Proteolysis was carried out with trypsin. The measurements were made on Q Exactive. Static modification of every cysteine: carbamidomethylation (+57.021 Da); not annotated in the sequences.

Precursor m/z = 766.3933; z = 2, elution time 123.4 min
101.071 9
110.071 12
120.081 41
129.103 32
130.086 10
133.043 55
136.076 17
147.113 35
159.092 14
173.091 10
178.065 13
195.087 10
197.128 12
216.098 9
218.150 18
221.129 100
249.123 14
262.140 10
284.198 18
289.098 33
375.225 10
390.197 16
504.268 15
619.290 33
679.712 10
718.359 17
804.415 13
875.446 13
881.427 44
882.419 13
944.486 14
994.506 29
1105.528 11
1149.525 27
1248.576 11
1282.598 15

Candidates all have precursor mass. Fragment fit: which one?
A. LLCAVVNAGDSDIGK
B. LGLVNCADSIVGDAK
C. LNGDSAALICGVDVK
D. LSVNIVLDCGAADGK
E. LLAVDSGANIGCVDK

The answer is B, LGLVNCADSIVGDAK. Count the b and y ions that match: 1 for A, 8 for B, 1 for C, 2 for D and 2 for E.

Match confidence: confident
Assignments: y1-18 = 129.103, y1-17 = 130.086, Imm-C(cam) = 133.043, y1 = 147.113, y2 = 218.150, b3 = 284.198, y4 = 390.197, y8 = 804.415, y9 = 875.446, y11 = 1149.525, y12 = 1248.576